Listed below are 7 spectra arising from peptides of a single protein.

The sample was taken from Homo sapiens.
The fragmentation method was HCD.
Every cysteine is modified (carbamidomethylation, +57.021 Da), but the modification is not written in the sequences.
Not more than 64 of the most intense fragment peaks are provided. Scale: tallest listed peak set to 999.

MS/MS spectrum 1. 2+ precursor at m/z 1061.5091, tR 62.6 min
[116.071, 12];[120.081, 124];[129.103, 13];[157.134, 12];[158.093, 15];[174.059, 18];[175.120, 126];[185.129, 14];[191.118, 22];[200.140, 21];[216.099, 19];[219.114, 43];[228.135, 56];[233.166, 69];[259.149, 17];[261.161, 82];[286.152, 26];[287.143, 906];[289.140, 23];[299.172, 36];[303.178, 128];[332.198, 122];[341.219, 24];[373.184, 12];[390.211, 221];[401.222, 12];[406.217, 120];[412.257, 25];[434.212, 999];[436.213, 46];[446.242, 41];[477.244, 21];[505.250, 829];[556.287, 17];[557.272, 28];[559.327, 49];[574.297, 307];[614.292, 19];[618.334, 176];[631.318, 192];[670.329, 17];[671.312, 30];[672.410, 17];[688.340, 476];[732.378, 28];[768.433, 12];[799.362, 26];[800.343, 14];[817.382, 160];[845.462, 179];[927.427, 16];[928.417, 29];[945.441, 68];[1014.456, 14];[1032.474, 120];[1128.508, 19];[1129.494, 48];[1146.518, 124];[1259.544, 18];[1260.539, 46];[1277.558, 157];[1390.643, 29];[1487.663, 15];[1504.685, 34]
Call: (ac)-MLFALNIMNSQEGGPSSQR
Estimated confidence: 0.99
Assigned peaks:
[116.071, 12] [n/a];[120.081, 124] [imm(F)];[129.103, 13] [n/a];[157.134, 12] [AL-CO internal];[158.093, 15] [y1-NH3];[174.059, 18] [b1];[175.120, 126] [y1];[185.129, 14] [AL internal];[191.118, 22] [FA-CO internal];[200.140, 21] [LN-CO internal];[216.099, 19] [SQ internal];[219.114, 43] [FA internal];[228.135, 56] [LN internal];[233.166, 69] [LF-CO internal];[259.149, 17] [a2];[261.161, 82] [LF internal];[286.152, 26] [y2-NH3];[287.143, 906] [b2];[289.140, 23] [n/a];[299.172, 36] [ALN internal];[303.178, 128] [y2];[332.198, 122] [LFA internal];[341.219, 24] [LNI internal];[373.184, 12] [y3-NH3];[390.211, 221] [y3];[401.222, 12] [n/a];[406.217, 120] [a3];[412.257, 25] [ALNI internal];[434.212, 999] [b3];[436.213, 46] [n/a];[446.242, 41] [FALN internal];[477.244, 21] [y4];[505.250, 829] [b4];[556.287, 17] [y5-H2O];[557.272, 28] [y5-NH3];[559.327, 49] [n/a];[574.297, 307] [y5];[614.292, 19] [y6-NH3];[618.334, 176] [b5];[631.318, 192] [y6];[670.329, 17] [y7-H2O];[671.312, 30] [y7-NH3];[672.410, 17] [n/a];[688.340, 476] [y7];[732.378, 28] [b6];[768.433, 12] [n/a];[799.362, 26] [n/a];[800.343, 14] [n/a];[817.382, 160] [y8];[845.462, 179] [b7];[927.427, 16] [y9-H2O];[928.417, 29] [y9-NH3];[945.441, 68] [y9];[1014.456, 14] [y10-H2O];[1032.474, 120] [y10];[1128.508, 19] [y11-H2O];[1129.494, 48] [y11-NH3];[1146.518, 124] [y11];[1259.544, 18] [y12-H2O];[1260.539, 46] [y12-NH3];[1277.558, 157] [y12];[1390.643, 29] [y13];[1487.663, 15] [y14-NH3];[1504.685, 34] [y14]

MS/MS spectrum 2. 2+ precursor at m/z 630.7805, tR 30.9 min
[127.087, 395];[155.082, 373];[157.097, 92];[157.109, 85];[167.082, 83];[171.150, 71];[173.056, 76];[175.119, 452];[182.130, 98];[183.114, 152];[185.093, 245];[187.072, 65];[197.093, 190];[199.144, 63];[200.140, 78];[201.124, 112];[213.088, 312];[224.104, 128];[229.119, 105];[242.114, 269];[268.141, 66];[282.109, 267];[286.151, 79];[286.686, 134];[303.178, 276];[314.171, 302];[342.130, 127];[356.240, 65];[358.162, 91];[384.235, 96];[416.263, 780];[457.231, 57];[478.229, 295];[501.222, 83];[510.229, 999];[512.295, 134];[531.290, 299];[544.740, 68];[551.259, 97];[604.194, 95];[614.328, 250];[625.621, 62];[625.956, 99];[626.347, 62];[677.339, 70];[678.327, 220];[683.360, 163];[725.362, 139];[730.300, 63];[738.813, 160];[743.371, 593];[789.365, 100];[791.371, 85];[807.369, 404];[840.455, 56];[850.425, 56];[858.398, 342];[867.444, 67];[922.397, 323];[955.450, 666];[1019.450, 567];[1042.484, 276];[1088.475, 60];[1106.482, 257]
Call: GPSPDEM(ox)DIQR
Estimated confidence: 0.99
Assigned peaks:
[127.087, 395] [a2];[155.082, 373] [b2];[157.097, 92] [PS-CO internal];[157.109, 85] [y1-H2O];[167.082, 83] [PS-H2O internal];[171.150, 71] [n/a];[173.056, 76] [n/a];[175.119, 452] [y1];[182.130, 98] [n/a];[183.114, 152] [n/a];[185.093, 245] [PS internal];[187.072, 65] [n/a];[197.093, 190] [n/a];[199.144, 63] [n/a];[200.140, 78] [n/a];[201.124, 112] [DI-CO internal];[213.088, 312] [PD internal];[224.104, 128] [b3-H2O];[229.119, 105] [DI internal];[242.114, 269] [b3];[268.141, 66] [n/a];[282.109, 267] [n/a];[286.151, 79] [y2-NH3];[286.686, 134] [n/a];[303.178, 276] [y2];[314.171, 302] [n/a];[342.130, 127] [PDE internal];[356.240, 65] [n/a];[358.162, 91] [n/a];[384.235, 96] [n/a];[416.263, 780] [y3];[457.231, 57] [n/a];[478.229, 295] [y8-CH4SO++];[501.222, 83] [y8-H2O++];[510.229, 999] [y8++];[512.295, 134] [n/a];[531.290, 299] [y4];[544.740, 68] [y9-H2O++];[551.259, 97] [n/a];[604.194, 95] [PDEM(ox)D internal];[614.328, 250] [y5-CH4SO];[625.621, 62] [n/a];[625.956, 99] [n/a];[626.347, 62] [n/a];[677.339, 70] [n/a];[678.327, 220] [y5];[683.360, 163] [n/a];[725.362, 139] [n/a];[730.300, 63] [n/a];[738.813, 160] [n/a];[743.371, 593] [y6-CH4SO];[789.365, 100] [y6-H2O];[791.371, 85] [n/a];[807.369, 404] [y6];[840.455, 56] [n/a];[850.425, 56] [n/a];[858.398, 342] [y7-CH4SO];[867.444, 67] [n/a];[922.397, 323] [y7];[955.450, 666] [y8-CH4SO];[1019.450, 567] [y8];[1042.484, 276] [y9-CH4SO];[1088.475, 60] [y9-H2O];[1106.482, 257] [y9]

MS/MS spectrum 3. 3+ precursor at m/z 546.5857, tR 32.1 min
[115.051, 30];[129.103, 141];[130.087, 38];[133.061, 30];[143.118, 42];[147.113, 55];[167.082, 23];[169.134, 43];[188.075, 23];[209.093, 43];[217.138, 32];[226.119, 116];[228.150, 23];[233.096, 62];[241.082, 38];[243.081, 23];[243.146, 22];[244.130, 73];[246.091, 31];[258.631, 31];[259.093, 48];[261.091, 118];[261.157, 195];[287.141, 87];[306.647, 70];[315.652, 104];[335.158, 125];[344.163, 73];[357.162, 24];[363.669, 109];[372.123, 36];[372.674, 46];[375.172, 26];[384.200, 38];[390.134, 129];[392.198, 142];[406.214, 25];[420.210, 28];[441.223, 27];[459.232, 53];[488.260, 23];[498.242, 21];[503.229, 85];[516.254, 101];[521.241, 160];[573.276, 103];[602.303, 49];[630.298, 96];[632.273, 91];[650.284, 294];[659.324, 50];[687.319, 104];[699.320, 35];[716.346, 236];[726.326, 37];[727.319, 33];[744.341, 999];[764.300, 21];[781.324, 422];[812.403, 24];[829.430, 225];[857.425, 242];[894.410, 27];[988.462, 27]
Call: RASSGGGGGGLMEEMNK
Estimated confidence: 0.99
Assigned peaks:
[115.051, 30] [GG internal];[129.103, 141] [y1-H2O];[130.087, 38] [y1-NH3];[133.061, 30] [n/a];[143.118, 42] [n/a];[147.113, 55] [y1];[167.082, 23] [n/a];[169.134, 43] [n/a];[188.075, 23] [n/a];[209.093, 43] [n/a];[217.138, 32] [n/a];[226.119, 116] [n/a];[228.150, 23] [n/a];[233.096, 62] [ME-CO internal];[241.082, 38] [EE-H2O internal];[243.081, 23] [ME-H2O internal];[243.146, 22] [y2-H2O];[244.130, 73] [y2-NH3];[246.091, 31] [MN internal];[258.631, 31] [b6++];[259.093, 48] [EE internal];[261.091, 118] [ME internal];[261.157, 195] [y2];[287.141, 87] [b7++];[306.647, 70] [b8-H2O++];[315.652, 104] [b8++];[335.158, 125] [b9-H2O++];[344.163, 73] [b9++];[357.162, 24] [n/a];[363.669, 109] [b10-H2O++];[372.123, 36] [MEE-H2O internal];[372.674, 46] [b10++];[375.172, 26] [y3-NH3];[384.200, 38] [b4-H2O];[390.134, 129] [MEE internal];[392.198, 142] [y3];[406.214, 25] [n/a];[420.210, 28] [b11-H2O++];[441.223, 27] [b5-H2O];[459.232, 53] [b5];[488.260, 23] [a6];[498.242, 21] [b6-H2O];[503.229, 85] [y4-H2O];[516.254, 101] [b6];[521.241, 160] [y4];[573.276, 103] [b7];[602.303, 49] [a8];[630.298, 96] [b8];[632.273, 91] [y5-H2O];[650.284, 294] [y5];[659.324, 50] [a9];[687.319, 104] [b9];[699.320, 35] [n/a];[716.346, 236] [a10];[726.326, 37] [b10-H2O];[727.319, 33] [b10-NH3];[744.341, 999] [b10];[764.300, 21] [y6-NH3];[781.324, 422] [y6];[812.403, 24] [n/a];[829.430, 225] [a11];[857.425, 242] [b11];[894.410, 27] [y7];[988.462, 27] [b12]

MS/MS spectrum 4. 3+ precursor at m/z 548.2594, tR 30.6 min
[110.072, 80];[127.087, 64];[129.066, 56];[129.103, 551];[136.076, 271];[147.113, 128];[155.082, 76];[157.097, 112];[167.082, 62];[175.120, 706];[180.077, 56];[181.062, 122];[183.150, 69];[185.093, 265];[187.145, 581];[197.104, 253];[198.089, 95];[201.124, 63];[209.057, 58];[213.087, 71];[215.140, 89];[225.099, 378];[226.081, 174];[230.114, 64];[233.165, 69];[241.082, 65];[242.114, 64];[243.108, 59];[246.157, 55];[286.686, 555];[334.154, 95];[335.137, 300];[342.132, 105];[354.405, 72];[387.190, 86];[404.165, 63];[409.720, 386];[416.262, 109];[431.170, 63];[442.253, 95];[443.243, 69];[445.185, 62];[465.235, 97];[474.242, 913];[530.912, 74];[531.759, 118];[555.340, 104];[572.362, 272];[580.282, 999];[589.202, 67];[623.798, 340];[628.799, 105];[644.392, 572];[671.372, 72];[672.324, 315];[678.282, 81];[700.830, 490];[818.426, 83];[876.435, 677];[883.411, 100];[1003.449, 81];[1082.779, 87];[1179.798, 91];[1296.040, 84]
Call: QNGPSPDEMDIQRR
Estimated confidence: 0.99
Assigned peaks:
[110.072, 80] [n/a];[127.087, 64] [GP-CO internal];[129.066, 56] [n/a];[129.103, 551] [n/a];[136.076, 271] [n/a];[147.113, 128] [n/a];[155.082, 76] [GP internal];[157.097, 112] [PS-CO internal];[167.082, 62] [PS-H2O internal];[175.120, 706] [y1];[180.077, 56] [n/a];[181.062, 122] [n/a];[183.150, 69] [n/a];[185.093, 265] [PS internal];[187.145, 581] [n/a];[197.104, 253] [n/a];[198.089, 95] [n/a];[201.124, 63] [n/a];[209.057, 58] [n/a];[213.087, 71] [PD internal];[215.140, 89] [n/a];[225.099, 378] [b2-H2O];[226.081, 174] [b2-NH3];[230.114, 64] [n/a];[233.165, 69] [n/a];[241.082, 65] [n/a];[242.114, 64] [GPS internal];[243.108, 59] [b2];[246.157, 55] [n/a];[286.686, 555] [y4++];[334.154, 95] [n/a];[335.137, 300] [n/a];[342.132, 105] [PDE internal];[354.405, 72] [n/a];[387.190, 86] [n/a];[404.165, 63] [n/a];[409.720, 386] [y6++];[416.262, 109] [n/a];[431.170, 63] [n/a];[442.253, 95] [y3-NH3];[443.243, 69] [n/a];[445.185, 62] [n/a];[465.235, 97] [y7-H2O++];[474.242, 913] [y7++];[530.912, 74] [n/a];[531.759, 118] [y8++];[555.340, 104] [y4-NH3];[572.362, 272] [y4];[580.282, 999] [y9++];[589.202, 67] [n/a];[623.798, 340] [y10++];[628.799, 105] [n/a];[644.392, 572] [n/a];[671.372, 72] [n/a];[672.324, 315] [y11++];[678.282, 81] [b7-H2O];[700.830, 490] [y12++];[818.426, 83] [y6];[876.435, 677] [n/a];[883.411, 100] [n/a];[1003.449, 81] [n/a];[1082.779, 87] [n/a];[1179.798, 91] [n/a];[1296.040, 84] [n/a]

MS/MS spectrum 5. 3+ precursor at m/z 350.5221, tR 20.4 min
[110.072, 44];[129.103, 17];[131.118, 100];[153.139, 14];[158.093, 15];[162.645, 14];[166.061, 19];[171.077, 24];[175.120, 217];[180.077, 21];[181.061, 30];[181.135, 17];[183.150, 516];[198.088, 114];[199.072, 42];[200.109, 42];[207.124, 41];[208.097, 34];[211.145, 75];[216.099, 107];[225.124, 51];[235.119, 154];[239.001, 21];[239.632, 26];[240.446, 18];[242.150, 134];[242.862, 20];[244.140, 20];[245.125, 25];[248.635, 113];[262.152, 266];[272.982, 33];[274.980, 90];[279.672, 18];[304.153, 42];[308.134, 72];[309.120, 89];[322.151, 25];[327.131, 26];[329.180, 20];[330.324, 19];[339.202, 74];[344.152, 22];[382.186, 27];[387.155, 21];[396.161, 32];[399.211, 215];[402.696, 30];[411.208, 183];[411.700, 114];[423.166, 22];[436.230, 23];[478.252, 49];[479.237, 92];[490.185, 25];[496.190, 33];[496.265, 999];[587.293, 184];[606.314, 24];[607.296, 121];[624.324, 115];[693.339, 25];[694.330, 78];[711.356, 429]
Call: PLQSQPHSR
Estimated confidence: 0.99
Assigned peaks:
[110.072, 44] [imm(H)];[129.103, 17] [n/a];[131.118, 100] [n/a];[153.139, 14] [n/a];[158.093, 15] [y1-NH3];[162.645, 14] [n/a];[166.061, 19] [n/a];[171.077, 24] [n/a];[175.120, 217] [y1];[180.077, 21] [n/a];[181.061, 30] [n/a];[181.135, 17] [n/a];[183.150, 516] [a2];[198.088, 114] [QS-H2O internal];[199.072, 42] [n/a];[200.109, 42] [y3++];[207.124, 41] [PH-CO internal];[208.097, 34] [n/a];[211.145, 75] [b2];[216.099, 107] [QS internal];[225.124, 51] [n/a];[235.119, 154] [PH internal];[239.001, 21] [n/a];[239.632, 26] [y4-H2O++];[240.446, 18] [n/a];[242.150, 134] [LQ internal];[242.862, 20] [n/a];[244.140, 20] [y2-H2O];[245.125, 25] [y2-NH3];[248.635, 113] [y4++];[262.152, 266] [y2];[272.982, 33] [n/a];[274.980, 90] [n/a];[279.672, 18] [n/a];[304.153, 42] [y5-NH3++];[308.134, 72] [n/a];[309.120, 89] [n/a];[322.151, 25] [PHS internal];[327.131, 26] [n/a];[329.180, 20] [LQS internal];[330.324, 19] [n/a];[339.202, 74] [b3];[344.152, 22] [n/a];[382.186, 27] [y3-NH3];[387.155, 21] [n/a];[396.161, 32] [n/a];[399.211, 215] [y3];[402.696, 30] [n/a];[411.208, 183] [y7-H2O++];[411.700, 114] [y7-NH3++];[423.166, 22] [n/a];[436.230, 23] [n/a];[478.252, 49] [y4-H2O];[479.237, 92] [y4-NH3];[490.185, 25] [n/a];[496.190, 33] [n/a];[496.265, 999] [y4];[587.293, 184] [n/a];[606.314, 24] [y5-H2O];[607.296, 121] [y5-NH3];[624.324, 115] [y5];[693.339, 25] [y6-H2O];[694.330, 78] [y6-NH3];[711.356, 429] [y6]

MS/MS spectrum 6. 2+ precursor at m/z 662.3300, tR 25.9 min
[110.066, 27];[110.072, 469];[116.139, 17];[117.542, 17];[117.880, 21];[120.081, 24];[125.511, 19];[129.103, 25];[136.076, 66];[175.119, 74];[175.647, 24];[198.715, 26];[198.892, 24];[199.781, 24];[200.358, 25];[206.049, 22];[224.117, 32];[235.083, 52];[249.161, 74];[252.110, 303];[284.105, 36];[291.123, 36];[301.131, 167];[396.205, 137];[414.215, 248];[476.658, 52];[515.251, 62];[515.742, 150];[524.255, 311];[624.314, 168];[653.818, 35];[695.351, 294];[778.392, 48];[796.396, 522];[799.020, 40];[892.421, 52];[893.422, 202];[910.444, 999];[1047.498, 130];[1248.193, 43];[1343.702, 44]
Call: IYHNTASNTFR
Estimated confidence: 0.99
Assigned peaks:
[110.066, 27] [n/a];[110.072, 469] [imm(H)];[116.139, 17] [n/a];[117.542, 17] [n/a];[117.880, 21] [n/a];[120.081, 24] [imm(F)];[125.511, 19] [n/a];[129.103, 25] [n/a];[136.076, 66] [imm(Y)];[175.119, 74] [y1];[175.647, 24] [n/a];[198.715, 26] [n/a];[198.892, 24] [n/a];[199.781, 24] [n/a];[200.358, 25] [n/a];[206.049, 22] [n/a];[224.117, 32] [HN-CO internal];[235.083, 52] [n/a];[249.161, 74] [a2];[252.110, 303] [HN internal];[284.105, 36] [n/a];[291.123, 36] [n/a];[301.131, 167] [YH internal];[396.205, 137] [b3-H2O];[414.215, 248] [b3];[476.658, 52] [n/a];[515.251, 62] [y9-H2O++];[515.742, 150] [y9-NH3++];[524.255, 311] [y9++];[624.314, 168] [y5];[653.818, 35] [p-NH3++];[695.351, 294] [y6];[778.392, 48] [y7-H2O];[796.396, 522] [y7];[799.020, 40] [n/a];[892.421, 52] [y8-H2O];[893.422, 202] [y8-NH3];[910.444, 999] [y8];[1047.498, 130] [y9];[1248.193, 43] [n/a];[1343.702, 44] [n/a]

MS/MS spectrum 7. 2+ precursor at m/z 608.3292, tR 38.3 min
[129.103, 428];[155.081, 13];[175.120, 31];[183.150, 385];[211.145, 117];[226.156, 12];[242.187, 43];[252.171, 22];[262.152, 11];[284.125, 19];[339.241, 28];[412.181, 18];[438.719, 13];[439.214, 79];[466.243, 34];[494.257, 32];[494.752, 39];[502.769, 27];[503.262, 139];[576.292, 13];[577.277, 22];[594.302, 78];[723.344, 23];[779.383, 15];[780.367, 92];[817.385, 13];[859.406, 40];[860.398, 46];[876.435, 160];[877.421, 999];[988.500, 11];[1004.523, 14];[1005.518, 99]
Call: PIKPGQ(deam)QGFSR
Estimated confidence: 0.99
Assigned peaks:
[129.103, 428] [n/a];[155.081, 13] [PG internal];[175.120, 31] [y1];[183.150, 385] [a2];[211.145, 117] [b2];[226.156, 12] [KP internal];[242.187, 43] [IK internal];[252.171, 22] [n/a];[262.152, 11] [y2];[284.125, 19] [PGQ(deam) internal];[339.241, 28] [b3];[412.181, 18] [n/a];[438.719, 13] [n/a];[439.214, 79] [y8++];[466.243, 34] [y4];[494.257, 32] [y9-H2O++];[494.752, 39] [y9-NH3++];[502.769, 27] [n/a];[503.262, 139] [y9++];[576.292, 13] [y5-H2O];[577.277, 22] [y5-NH3];[594.302, 78] [y5];[723.344, 23] [y6];[779.383, 15] [n/a];[780.367, 92] [y7];[817.385, 13] [n/a];[859.406, 40] [y8-H2O];[860.398, 46] [y8-NH3];[876.435, 160] [n/a];[877.421, 999] [y8];[988.500, 11] [n/a];[1004.523, 14] [n/a];[1005.518, 99] [y9]

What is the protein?
Ena/VASP-like protein (EVL, Q9UI08).

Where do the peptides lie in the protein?
PIKPGQQGFSR (25-35), IYHNTASNTFR (38-48), MLFALNIMNSQEGGPSSQR (105-123), QNGPSPDEMDIQRR (126-139), GPSPDEMDIQR (128-138), RASSGGGGGGLMEEMNK (257-273), PLQSQPHSR (355-363).

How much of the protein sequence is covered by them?
Coverage 19% (81/416 residues).